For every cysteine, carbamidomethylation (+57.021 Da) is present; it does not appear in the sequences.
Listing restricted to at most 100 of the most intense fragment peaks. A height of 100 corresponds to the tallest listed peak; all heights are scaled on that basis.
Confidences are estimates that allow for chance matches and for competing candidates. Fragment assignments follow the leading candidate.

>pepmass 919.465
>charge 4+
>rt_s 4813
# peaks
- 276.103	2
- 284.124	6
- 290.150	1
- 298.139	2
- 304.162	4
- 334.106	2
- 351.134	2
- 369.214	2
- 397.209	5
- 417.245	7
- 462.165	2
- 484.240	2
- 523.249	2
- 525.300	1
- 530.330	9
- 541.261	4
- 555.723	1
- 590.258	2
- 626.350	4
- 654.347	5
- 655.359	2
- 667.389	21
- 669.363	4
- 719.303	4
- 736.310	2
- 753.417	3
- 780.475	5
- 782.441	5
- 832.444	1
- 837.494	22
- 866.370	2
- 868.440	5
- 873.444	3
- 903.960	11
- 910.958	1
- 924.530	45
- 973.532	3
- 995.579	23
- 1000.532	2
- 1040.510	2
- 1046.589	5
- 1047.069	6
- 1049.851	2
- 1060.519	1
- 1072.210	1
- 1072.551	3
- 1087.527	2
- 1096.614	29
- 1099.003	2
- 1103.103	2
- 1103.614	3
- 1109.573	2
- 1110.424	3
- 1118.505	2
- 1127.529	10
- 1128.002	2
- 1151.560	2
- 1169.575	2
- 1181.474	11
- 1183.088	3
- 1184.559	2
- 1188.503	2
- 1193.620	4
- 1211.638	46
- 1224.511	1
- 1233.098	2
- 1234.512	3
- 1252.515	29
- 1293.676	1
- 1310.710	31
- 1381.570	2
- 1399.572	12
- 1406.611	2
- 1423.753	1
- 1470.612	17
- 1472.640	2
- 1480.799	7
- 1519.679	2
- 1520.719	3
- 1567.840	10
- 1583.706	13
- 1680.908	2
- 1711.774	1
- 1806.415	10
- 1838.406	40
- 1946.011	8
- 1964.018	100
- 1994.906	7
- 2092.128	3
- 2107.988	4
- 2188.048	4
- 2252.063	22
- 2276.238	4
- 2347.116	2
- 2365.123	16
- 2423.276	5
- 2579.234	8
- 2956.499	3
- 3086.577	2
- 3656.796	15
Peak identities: 304.162 (y2), 417.245 (y3), 530.330 (y4), 667.389 (y5), 780.475 (y6), 837.494 (y7), 924.530 (y8), 995.579 (y9), 1096.614 (y10), 1211.638 (y11), 1310.710 (y12), 1480.799 (y14), 1567.840 (y15), 1680.908 (y16), 1964.018 (y19), 655.359 (y19+++), 2092.128 (y20), 1046.589 (y20++), 1103.103 (y21++), 2276.238 (y22), 2956.499 (y28), 334.106 (b3), 462.165 (b4), 590.258 (b5), 719.303 (b6), 866.370 (b7), 1110.424 (b9), 555.723 (b9++), 1181.474 (b10), 1252.515 (b11), 1399.572 (b12), 1470.612 (b13), 1583.706 (b14), 1711.774 (b15), 1994.906 (b18), 2107.988 (b19), 2252.063 (b21), 2365.123 (b22), 1183.088 (b22++), 2579.234 (b24), 1193.620 (y11-H2O), 1293.676 (y12-NH3), 832.444 (y16-NH3++), 1946.011 (y19-H2O), 973.532 (y19-H2O++), 1234.512 (b11-H2O), 1381.570 (b12-H2O), 2188.048 (b21-CH4SO), 2347.116 (b22-H2O), 1224.511 (a11), 276.103 (M(ox)Q internal), 284.124 (PGE internal), 290.150 (AAF internal), 397.209 (PGEI internal), 484.240 (PGEIS internal), 541.261 (PGEISG internal), 1103.614 (y21++ isotope)
Assignment: GEM(ox)QKEFEDAAFALKPGEISGIVDTASGLHLIER (very high, 99%)
Intensity explained: 77% | Backbone bonds with an ion: 27 of 33 | Protein match: Peptidyl-prolyl cis-trans isomerase (SMACR_08818, A0A8S8ZGL9) | Position in protein: 156-189 | Protein's organism: Sordaria macrospora

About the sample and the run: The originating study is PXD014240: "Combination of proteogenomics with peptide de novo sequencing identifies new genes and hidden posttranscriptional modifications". The material is from Sordaria macrospora. Recorded for this sample: strain: R19027 (wild type); genotype: wild type; genome: PRJNA391581; material: mycelium; time: 7 days; medium: BMM liquid medium; method: trypsin digestion, pH 8. Enzyme: trypsin.